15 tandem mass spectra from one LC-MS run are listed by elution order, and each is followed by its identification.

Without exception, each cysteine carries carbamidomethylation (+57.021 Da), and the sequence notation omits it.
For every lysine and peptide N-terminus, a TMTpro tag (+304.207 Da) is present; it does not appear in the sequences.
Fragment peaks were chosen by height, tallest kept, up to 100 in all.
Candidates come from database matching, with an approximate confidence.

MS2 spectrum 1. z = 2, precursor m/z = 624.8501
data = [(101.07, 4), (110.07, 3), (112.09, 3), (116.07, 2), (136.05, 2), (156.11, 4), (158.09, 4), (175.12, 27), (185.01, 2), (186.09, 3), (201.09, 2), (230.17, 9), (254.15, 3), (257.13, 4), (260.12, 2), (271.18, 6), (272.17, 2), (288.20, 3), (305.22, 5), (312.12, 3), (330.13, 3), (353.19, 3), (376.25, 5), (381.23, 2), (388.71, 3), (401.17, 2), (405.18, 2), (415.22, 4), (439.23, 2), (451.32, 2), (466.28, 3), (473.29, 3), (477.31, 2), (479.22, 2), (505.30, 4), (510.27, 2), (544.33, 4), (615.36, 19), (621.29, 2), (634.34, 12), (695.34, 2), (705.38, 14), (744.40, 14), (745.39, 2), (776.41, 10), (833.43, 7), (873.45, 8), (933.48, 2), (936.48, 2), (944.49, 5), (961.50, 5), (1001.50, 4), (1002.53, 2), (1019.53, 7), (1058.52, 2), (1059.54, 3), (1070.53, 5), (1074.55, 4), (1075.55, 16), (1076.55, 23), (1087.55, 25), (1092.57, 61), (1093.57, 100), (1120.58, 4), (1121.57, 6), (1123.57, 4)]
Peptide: AEEAAGQLR
Confidence: 99%
Peak assignments: immonium Q (101.07) | immonium R-NH3 (112.09) | y1-NH3 (158.09) | y1 (175.12) | internal-AGQ (257.13) | y2-NH3 (271.18) | y2 (288.20) | intact tag (305.22) | internal-EEA-H2O (312.12) | internal-EEA (330.13) | b1 (376.25) | internal-EEAA (401.17) | y4 (473.29) | b2 (505.30) | y6 (615.36) | b3 (634.34) | b4 (705.38) | y7 (744.40) | b5 (776.41) | b6 (833.43) | y8 (873.45) | b7 (961.50)

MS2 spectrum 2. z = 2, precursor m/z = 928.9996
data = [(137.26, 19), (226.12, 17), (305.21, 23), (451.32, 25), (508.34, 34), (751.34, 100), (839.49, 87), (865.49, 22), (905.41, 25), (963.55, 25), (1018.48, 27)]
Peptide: GGCGDPGIPAYGK
Confidence: 90%
Peak assignments: intact tag (305.21) | y1 (451.32) | y2 (508.34) | b5 (751.34) | y5 (839.49) | b7 (905.41) | b8 (1018.48)

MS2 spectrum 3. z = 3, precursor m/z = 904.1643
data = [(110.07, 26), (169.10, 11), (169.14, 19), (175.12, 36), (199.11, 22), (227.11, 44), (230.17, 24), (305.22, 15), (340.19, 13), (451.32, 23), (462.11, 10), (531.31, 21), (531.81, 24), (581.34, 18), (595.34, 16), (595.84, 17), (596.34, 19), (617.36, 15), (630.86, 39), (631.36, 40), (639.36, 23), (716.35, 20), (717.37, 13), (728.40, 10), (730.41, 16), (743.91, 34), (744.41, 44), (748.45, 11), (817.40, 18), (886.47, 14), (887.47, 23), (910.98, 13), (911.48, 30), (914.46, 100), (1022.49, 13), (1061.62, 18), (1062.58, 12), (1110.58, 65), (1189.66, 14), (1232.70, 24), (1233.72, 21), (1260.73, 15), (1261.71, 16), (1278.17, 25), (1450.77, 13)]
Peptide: AM[Oxidation]RGIVNGAAPELPVPTGGPMAGAR
Confidence: 90%
Peak assignments: y1 (175.12) | intact tag (305.22) | internal-PEL (340.19) | b7^2 (531.81) | b9^2 (595.84) | b9^2+i (596.34) | b10^2 (631.36) | y8 (716.35) | b12^2 (744.41) | y9 (817.40) | y10 (914.46) | y12 (1110.58) | a10 (1233.72) | b10 (1261.71)

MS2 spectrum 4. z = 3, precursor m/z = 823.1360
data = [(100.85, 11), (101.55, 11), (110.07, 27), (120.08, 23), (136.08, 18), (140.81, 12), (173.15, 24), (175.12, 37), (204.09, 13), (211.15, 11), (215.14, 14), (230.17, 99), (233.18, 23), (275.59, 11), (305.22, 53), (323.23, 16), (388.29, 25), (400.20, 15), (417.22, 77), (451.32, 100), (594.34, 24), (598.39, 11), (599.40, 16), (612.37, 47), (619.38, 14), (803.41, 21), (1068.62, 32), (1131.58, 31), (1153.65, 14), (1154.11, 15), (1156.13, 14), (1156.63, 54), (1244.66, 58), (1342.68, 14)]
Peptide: GGSLKGDIGGLTSALDNQR
Confidence: 90%
Peak assignments: y1 (175.12) | intact tag (305.22) | y3-NH3 (400.20) | y3 (417.22) | b7^2 (612.37) | b4 (619.38) | y7 (803.41) | y11 (1131.58) | y12 (1244.66) | y13-NH3 (1342.68)

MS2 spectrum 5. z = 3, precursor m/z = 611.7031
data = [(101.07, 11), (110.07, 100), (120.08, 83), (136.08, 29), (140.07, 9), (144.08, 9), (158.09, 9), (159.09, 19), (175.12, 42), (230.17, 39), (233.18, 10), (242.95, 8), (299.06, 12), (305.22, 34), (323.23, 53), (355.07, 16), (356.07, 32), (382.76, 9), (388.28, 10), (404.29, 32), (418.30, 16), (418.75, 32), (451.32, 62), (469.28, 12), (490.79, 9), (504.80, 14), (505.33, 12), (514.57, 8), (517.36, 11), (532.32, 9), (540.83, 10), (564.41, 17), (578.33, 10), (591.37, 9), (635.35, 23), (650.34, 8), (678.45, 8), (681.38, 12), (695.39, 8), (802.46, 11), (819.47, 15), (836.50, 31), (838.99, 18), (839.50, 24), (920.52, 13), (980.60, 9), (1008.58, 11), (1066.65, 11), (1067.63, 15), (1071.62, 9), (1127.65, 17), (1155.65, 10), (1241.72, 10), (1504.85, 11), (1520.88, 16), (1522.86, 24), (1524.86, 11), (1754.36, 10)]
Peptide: RFLDTAFNLK
Confidence: 99%
Peak assignments: immonium F (120.08) | intact tag (305.22) | b4^2 (418.75) | y1 (451.32) | b5^2 (469.28) | y6-NH3^2 (490.79) | b6^2 (504.80) | y2 (564.41) | b7^2 (578.33) | b8^2 (635.35) | y3 (678.45) | b4-NH3 (819.47) | b4 (836.50) | b5-NH3 (920.52) | b6 (1008.58) | b7 (1155.65)

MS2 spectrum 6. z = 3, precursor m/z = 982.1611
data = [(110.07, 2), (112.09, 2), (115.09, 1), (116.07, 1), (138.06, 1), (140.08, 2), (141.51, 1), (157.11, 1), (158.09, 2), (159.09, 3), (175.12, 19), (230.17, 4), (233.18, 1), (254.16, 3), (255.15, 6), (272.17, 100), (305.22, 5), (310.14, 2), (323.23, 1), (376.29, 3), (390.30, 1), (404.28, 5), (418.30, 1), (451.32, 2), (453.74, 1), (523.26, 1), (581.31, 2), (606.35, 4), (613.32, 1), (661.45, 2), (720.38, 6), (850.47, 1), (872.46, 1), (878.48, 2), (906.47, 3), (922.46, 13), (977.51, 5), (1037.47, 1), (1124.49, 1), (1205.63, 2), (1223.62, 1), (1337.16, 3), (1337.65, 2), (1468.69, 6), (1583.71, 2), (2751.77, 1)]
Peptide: VSDNWAIDSSAVSDWNVGRPPDPR
Confidence: 90%
Peak assignments: immonium R-NH3 (112.09) | y1-H2O (157.11) | y1-NH3 (158.09) | immonium W (159.09) | y1 (175.12) | y2-H2O (254.16) | y2-NH3 (255.15) | y2 (272.17) | intact tag (305.22) | internal-PPD (310.14) | a1 (376.29) | b1 (404.28) | y5 (581.31) | b3 (606.35) | b4 (720.38) | a5 (878.48) | b5 (906.47) | b6 (977.51) | b8 (1205.63) | b22^2 (1337.16)

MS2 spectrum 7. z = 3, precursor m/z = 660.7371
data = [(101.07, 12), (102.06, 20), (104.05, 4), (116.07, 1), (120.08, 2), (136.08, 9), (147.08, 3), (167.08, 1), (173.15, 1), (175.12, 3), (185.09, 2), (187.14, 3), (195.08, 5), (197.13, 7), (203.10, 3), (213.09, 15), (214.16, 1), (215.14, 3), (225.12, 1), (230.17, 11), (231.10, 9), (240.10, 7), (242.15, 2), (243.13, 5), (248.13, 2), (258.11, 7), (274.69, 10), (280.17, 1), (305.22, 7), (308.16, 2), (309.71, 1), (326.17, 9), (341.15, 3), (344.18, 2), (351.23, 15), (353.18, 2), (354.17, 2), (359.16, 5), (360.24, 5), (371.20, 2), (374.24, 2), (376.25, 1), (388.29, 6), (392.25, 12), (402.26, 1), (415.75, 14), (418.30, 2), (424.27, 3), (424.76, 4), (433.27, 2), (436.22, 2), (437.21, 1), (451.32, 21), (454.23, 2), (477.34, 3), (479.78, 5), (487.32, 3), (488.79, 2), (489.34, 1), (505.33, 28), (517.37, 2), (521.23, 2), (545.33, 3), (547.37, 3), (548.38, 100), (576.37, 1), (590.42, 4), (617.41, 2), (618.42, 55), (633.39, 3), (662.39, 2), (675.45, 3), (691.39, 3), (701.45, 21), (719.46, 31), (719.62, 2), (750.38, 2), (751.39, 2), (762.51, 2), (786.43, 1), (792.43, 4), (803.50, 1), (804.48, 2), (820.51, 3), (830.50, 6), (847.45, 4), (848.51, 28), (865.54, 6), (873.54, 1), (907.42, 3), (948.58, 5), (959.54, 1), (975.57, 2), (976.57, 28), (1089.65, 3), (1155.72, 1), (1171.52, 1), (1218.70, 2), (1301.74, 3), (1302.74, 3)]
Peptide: SILTEQLETIPK
Confidence: 99%
Peak assignments: immonium Q (101.07) | immonium E (102.06) | internal-LT-CO (187.14) | internal-LT-H2O (197.13) | internal-TE-CO (203.10) | internal-TE-H2O (213.09) | internal-QL-CO (214.16) | internal-LT (215.14) | internal-LE-H2O (225.12) | internal-TE (231.10) | internal-EQ-H2O (240.10) | internal-QL (242.15) | internal-LE (243.13) | internal-EQ (258.11) | y2^2 (274.69) | intact tag (305.22) | internal-LTE-H2O (326.17) | internal-TEQ-H2O (341.15) | internal-LTE (344.18) | internal-EQL-H2O (353.18) | internal-TEQ (359.16) | internal-EQL (371.20) | b1 (392.25) | y1 (451.32) | a2 (477.34) | b2-H2O (487.32) | b2 (505.33) | a3 (590.42) | b3 (618.42) | b4-H2O (701.45) | b4 (719.46) | y4 (762.51) | a5 (820.51) | b5-H2O (830.50) | b5 (848.51) | y5-H2O (873.54) | a6 (948.58) | b6-NH3 (959.54) | b6 (976.57) | b7 (1089.65) | b8 (1218.70) | b9-H2O (1301.74) | b9-H2O+i (1302.74)

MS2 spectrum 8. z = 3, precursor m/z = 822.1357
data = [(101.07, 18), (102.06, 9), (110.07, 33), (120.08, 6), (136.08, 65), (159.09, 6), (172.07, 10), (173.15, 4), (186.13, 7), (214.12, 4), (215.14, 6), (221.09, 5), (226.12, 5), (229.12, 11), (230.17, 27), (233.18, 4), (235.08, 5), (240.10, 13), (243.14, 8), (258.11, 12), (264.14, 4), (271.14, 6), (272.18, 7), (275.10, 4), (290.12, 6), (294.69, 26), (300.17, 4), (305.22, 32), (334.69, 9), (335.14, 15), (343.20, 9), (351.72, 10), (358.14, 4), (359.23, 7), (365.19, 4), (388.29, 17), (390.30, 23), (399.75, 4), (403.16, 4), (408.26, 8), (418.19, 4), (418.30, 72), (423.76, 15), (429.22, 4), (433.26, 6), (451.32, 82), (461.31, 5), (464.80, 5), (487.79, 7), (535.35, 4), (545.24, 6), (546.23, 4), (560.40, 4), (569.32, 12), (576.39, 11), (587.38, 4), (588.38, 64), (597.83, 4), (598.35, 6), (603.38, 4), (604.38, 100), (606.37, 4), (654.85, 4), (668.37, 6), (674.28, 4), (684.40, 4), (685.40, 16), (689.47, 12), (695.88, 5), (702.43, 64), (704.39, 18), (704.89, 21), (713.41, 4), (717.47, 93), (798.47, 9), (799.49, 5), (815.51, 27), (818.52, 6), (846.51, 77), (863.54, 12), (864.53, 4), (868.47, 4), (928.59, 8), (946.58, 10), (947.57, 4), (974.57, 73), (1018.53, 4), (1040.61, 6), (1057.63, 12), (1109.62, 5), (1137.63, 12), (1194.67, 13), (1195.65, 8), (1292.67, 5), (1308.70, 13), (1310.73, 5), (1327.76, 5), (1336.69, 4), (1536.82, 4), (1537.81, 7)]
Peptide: LWIEQYGNVEIINHK
Confidence: 99%
Peak assignments: immonium Q (101.07) | immonium E (102.06) | immonium H (110.07) | immonium Y (136.08) | immonium W (159.09) | internal-GN (172.07) | internal-NV-CO (186.13) | internal-NV (214.12) | internal-IE-CO (215.14) | internal-YG (221.09) | internal-VE (229.12) | internal-EQ-H2O (240.10) | internal-IE (243.14) | internal-EQ (258.11) | internal-GNV (271.14) | internal-WI-CO (272.18) | y2^2 (294.69) | internal-WI (300.17) | intact tag (305.22) | internal-YGN (335.14) | y3-NH3^2 (343.20) | y3^2 (351.72) | internal-INH (365.19) | a1 (390.30) | y4-NH3^2 (399.75) | y4^2 (408.26) | b1 (418.30) | internal-WIE (429.22) | y1 (451.32) | y5^2 (464.80) | a2 (576.39) | y2 (588.38) | b2 (604.38) | y3-NH3 (685.40) | a3 (689.47) | y3 (702.43) | b3 (717.47) | y4-NH3 (798.47) | y4 (815.51) | a4 (818.52) | b4 (846.51) | y5 (928.59) | b5 (974.57) | y6-NH3 (1040.61) | y6 (1057.63) | b6 (1137.63) | b7 (1194.67) | b8 (1308.70) | y9 (1327.76) | b10 (1536.82) | b10+i (1537.81)

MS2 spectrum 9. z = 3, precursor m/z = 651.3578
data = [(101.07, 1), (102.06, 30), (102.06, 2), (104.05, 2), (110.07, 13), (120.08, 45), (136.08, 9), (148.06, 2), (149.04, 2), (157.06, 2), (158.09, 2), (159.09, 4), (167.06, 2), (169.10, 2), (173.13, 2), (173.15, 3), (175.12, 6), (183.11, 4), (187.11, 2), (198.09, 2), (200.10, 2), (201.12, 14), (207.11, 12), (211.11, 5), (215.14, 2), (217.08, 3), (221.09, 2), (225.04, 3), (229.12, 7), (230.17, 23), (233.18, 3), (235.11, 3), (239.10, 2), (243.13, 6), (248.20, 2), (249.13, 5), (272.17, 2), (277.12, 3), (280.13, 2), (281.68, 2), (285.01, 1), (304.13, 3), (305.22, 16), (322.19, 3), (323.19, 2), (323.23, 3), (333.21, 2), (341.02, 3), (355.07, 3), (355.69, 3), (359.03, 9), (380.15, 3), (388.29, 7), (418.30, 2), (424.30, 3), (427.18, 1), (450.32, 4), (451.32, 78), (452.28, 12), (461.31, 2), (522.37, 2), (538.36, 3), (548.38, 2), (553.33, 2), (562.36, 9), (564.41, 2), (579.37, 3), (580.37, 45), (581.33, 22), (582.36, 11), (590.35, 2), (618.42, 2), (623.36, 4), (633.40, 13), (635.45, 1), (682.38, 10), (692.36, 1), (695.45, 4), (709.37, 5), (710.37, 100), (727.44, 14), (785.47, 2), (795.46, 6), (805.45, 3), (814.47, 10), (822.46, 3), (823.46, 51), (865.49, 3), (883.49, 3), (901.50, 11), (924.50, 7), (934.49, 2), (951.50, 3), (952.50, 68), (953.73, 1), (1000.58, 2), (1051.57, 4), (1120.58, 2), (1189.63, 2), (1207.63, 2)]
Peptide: FEELEVSSFEK
Confidence: 99%
Peak assignments: immonium E (102.06) | immonium F (120.08) | internal-VS-H2O (169.10) | internal-VS (187.11) | internal-EV-CO (201.12) | internal-SF-CO (207.11) | internal-EV-H2O (211.11) | internal-EL-CO (215.14) | internal-EV (229.12) | internal-SF (235.11) | internal-EL (243.13) | internal-FE-CO (249.13) | internal-FE (277.12) | y2-H2O^2 (281.68) | intact tag (305.22) | a1 (424.30) | y1 (451.32) | a2 (553.33) | y2-H2O (562.36) | y2 (580.37) | b2 (581.33) | a3 (682.38) | b3-H2O (692.36) | b3 (710.37) | y3 (727.44) | a4 (795.46) | b4-H2O (805.45) | y4 (814.47) | b4 (823.46) | y5-H2O (883.49) | y5 (901.50) | a5 (924.50) | b5-H2O (934.49) | b5 (952.50) | y6 (1000.58) | b6 (1051.57) | b7-H2O (1120.58) | b8-H2O (1207.63)

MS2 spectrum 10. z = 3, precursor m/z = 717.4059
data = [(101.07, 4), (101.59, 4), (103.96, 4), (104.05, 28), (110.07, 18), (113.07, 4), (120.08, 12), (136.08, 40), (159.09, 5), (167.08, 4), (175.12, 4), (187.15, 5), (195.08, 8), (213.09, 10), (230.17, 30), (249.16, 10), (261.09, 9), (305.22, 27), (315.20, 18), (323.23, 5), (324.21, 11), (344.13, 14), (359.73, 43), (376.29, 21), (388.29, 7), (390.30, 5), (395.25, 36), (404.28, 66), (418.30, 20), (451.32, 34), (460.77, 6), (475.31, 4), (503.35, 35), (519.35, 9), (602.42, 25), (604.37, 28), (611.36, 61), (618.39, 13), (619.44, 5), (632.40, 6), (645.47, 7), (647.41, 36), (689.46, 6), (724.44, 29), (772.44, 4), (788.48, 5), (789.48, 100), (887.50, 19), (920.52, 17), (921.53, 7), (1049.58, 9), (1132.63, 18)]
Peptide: ITQAAMETIYLCK
Confidence: 99%
Peak assignments: immonium Q (101.07) | immonium M (104.05) | immonium Y (136.08) | internal-ME (261.09) | intact tag (305.22) | a1 (390.30) | b1 (418.30) | y1 (451.32) | b2 (519.35) | y2 (611.36) | b3 (647.41) | y3 (724.44) | b5 (789.48) | y4 (887.50) | b6 (920.52) | b7 (1049.58)

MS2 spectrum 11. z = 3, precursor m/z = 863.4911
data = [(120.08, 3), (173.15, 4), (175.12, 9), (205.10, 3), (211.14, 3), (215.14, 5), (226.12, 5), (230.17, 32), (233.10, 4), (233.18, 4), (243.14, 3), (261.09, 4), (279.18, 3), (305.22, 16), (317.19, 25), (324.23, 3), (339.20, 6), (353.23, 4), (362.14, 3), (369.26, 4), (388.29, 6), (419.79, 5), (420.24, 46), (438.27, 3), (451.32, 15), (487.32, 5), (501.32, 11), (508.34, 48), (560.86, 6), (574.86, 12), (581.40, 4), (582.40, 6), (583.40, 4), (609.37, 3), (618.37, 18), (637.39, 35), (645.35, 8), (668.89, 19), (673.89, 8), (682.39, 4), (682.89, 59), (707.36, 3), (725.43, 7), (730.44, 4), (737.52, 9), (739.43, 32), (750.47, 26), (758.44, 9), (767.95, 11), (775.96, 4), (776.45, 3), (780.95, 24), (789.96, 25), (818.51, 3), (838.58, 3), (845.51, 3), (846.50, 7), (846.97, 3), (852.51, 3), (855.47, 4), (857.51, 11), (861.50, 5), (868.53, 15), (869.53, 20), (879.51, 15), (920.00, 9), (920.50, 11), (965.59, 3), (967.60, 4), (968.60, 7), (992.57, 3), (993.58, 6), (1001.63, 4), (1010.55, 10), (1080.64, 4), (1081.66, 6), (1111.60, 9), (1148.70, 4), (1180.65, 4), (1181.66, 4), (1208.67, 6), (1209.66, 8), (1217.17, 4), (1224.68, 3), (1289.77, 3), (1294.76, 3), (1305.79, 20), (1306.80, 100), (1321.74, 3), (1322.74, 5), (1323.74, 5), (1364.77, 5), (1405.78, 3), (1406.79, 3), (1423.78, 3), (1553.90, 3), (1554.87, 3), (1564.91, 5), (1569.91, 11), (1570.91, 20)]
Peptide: KTYFSELTMELEGK
Confidence: 99%
Peak assignments: immonium F (120.08) | internal-TM-CO (205.10) | internal-LT (215.14) | internal-TM (233.10) | internal-EL (243.14) | internal-ME (261.09) | intact tag (305.22) | internal-TME (362.14) | b1^2 (369.26) | b2^2 (419.79) | y1 (451.32) | b3^2 (501.32) | y2 (508.34) | b4^2 (574.86) | b5^2 (618.37) | y3 (637.39) | b6-H2O^2 (673.89) | b6^2 (682.89) | b1 (737.52) | b7^2 (739.43) | y4 (750.47) | b8-H2O^2 (780.95) | b8^2 (789.96) | b9^2 (855.47) | y5-H2O (861.50) | y5 (879.51) | b10^2 (920.00) | b10^2+i (920.50) | b3 (1001.63) | y6 (1010.55) | y7 (1111.60) | b4 (1148.70) | y8 (1224.68) | b6 (1364.77)
Probable co-eluting peptide: DPQLVPILIDAAR (2+, m/z 863.02): y1 (175.12) | y3 (317.19) | b3 (645.35) | b4 (758.44) | b5 (857.51) | y8 (868.53) | y9 (967.60) | y12 (1305.79)

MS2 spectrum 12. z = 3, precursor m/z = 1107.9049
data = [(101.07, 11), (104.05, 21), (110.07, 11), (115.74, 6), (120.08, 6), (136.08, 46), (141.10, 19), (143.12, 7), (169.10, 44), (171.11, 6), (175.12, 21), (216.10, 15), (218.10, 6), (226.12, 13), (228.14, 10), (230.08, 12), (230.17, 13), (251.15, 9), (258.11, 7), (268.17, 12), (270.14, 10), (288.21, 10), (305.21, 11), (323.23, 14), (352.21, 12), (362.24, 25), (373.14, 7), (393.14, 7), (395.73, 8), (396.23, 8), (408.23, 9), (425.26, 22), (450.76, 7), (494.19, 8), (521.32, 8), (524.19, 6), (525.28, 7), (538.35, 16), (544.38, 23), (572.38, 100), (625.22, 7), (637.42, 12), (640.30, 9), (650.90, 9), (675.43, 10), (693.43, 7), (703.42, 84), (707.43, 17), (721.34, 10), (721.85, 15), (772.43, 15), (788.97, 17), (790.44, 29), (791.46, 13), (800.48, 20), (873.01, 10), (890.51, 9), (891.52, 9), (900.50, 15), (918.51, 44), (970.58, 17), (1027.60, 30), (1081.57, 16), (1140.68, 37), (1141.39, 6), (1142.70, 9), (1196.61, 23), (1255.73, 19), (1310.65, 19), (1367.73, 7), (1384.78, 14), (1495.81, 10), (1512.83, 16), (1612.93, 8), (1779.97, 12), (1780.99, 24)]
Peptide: GPIMSQYDNMTPAVQEDLGGIYVIHLR
Confidence: 99%
Peak assignments: immonium Q (101.07) | immonium M (104.05) | immonium H (110.07) | immonium Y (136.08) | internal-PA-CO (141.10) | internal-AV-CO (143.12) | internal-PA (169.10) | internal-AV (171.11) | y1 (175.12) | internal-SQ (216.10) | internal-VQ (228.14) | internal-DN (230.08) | internal-IH (251.15) | internal-QE (258.11) | internal-PAV (268.17) | y2 (288.21) | intact tag (305.21) | b1 (362.24) | internal-QED (373.14) | internal-YDN (393.14) | internal-PAVQ (396.23) | y3-NH3 (408.23) | y3 (425.26) | internal-SQYD (494.19) | y4-NH3 (521.32) | internal-YDNM (524.19) | y4 (538.35) | a3 (544.38) | b3 (572.38) | y5 (637.42) | b4 (703.42) | b5-H2O (772.43) | b5 (790.44) | y6 (800.48) | a6 (890.51) | a6+i (891.52) | b6-H2O (900.50) | b6 (918.51) | y8 (970.58) | y9 (1027.60) | b7 (1081.57) | y10 (1140.68) | b8 (1196.61) | y11 (1255.73) | b9 (1310.65) | y12-NH3 (1367.73) | y12 (1384.78) | y13-NH3 (1495.81) | y13 (1512.83) | y16 (1779.97)

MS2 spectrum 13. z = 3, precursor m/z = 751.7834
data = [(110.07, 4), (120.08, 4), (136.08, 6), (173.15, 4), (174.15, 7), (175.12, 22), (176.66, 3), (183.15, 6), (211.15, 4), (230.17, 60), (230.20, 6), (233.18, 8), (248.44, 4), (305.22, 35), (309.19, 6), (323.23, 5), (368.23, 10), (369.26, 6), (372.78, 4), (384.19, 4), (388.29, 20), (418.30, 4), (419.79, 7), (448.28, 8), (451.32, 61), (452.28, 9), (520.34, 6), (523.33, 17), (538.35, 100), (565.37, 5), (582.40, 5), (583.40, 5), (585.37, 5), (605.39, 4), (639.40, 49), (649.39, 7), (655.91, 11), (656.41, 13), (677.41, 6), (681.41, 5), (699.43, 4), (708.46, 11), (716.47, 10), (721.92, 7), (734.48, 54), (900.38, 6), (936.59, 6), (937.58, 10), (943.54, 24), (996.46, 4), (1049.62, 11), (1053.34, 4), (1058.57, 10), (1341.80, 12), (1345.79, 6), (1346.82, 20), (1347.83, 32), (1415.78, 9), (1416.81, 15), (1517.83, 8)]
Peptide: KTPFIDMLNSLPLR
Confidence: 90%
Peak assignments: immonium F (120.08) | y1 (175.12) | intact tag (305.22) | y3-NH3 (368.23) | b1^2 (369.26) | b2^2 (419.79) | y5 (585.37) | b6^2 (655.91) | b6^2+i (656.41) | y6-H2O (681.41) | y8 (943.54) | y9 (1058.57) | y12 (1415.78)

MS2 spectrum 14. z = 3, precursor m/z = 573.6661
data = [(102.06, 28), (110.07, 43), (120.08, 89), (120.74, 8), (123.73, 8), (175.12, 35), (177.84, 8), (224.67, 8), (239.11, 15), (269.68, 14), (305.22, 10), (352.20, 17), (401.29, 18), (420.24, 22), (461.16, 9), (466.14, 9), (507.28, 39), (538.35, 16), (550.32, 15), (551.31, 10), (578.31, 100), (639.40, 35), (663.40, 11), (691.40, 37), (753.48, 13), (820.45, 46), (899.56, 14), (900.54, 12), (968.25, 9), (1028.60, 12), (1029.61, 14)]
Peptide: DSALEFLTHLIR
Confidence: 99%
Peak assignments: immonium E (102.06) | immonium H (110.07) | immonium F (120.08) | y1 (175.12) | internal-TH (239.11) | y4^2 (269.68) | intact tag (305.22) | internal-LTH (352.20) | y3 (401.29) | b1 (420.24) | b2 (507.28) | y4 (538.35) | a3 (550.32) | b3 (578.31) | y5 (639.40) | a4 (663.40) | b4 (691.40) | b5 (820.45) | y7 (899.56) | y8 (1028.60) | y8+i (1029.61)

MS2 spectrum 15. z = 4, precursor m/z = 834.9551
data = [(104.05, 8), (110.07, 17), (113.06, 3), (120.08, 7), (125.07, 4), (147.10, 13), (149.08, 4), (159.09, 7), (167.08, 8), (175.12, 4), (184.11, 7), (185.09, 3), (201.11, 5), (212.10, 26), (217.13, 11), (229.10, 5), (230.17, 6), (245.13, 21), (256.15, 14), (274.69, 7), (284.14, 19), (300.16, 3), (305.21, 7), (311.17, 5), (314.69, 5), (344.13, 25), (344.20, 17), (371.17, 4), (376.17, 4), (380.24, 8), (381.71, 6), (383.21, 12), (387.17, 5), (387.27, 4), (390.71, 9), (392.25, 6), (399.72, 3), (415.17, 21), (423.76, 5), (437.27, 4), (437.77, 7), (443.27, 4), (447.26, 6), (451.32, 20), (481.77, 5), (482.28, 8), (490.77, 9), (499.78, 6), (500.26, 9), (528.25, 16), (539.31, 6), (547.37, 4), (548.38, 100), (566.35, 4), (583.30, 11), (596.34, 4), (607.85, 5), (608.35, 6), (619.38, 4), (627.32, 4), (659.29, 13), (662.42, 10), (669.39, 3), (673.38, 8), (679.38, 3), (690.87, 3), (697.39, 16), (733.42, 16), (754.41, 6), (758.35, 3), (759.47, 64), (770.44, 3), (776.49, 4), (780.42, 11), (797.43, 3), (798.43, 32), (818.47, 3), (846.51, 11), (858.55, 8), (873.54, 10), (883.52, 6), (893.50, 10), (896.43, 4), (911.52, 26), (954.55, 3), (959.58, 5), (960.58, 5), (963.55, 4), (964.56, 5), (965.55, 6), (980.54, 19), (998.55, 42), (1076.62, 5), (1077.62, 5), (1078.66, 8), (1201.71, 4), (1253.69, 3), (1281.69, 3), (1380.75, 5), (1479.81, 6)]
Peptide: SGVAGGILLVVPNVMGMMCWSPPLDK
Confidence: 90%
Peak assignments: immonium M (104.05) | immonium W (159.09) | intact tag (305.21) | y4-NH3^2 (380.24) | b1 (392.25) | y5^2 (437.27) | y1 (451.32) | y2 (566.35) | b4 (619.38) | b6 (733.42) | y4 (776.49) | b7 (846.51) | y5 (873.54) | b8 (959.58) | b8+i (960.58)

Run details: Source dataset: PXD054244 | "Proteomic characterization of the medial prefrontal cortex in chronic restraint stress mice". In terms of species, the sample is from Mus musculus. Sample conditions: material: medial prefrontal cortex. The digestion used trypsin. Which instrument? Orbitrap Fusion Lumos.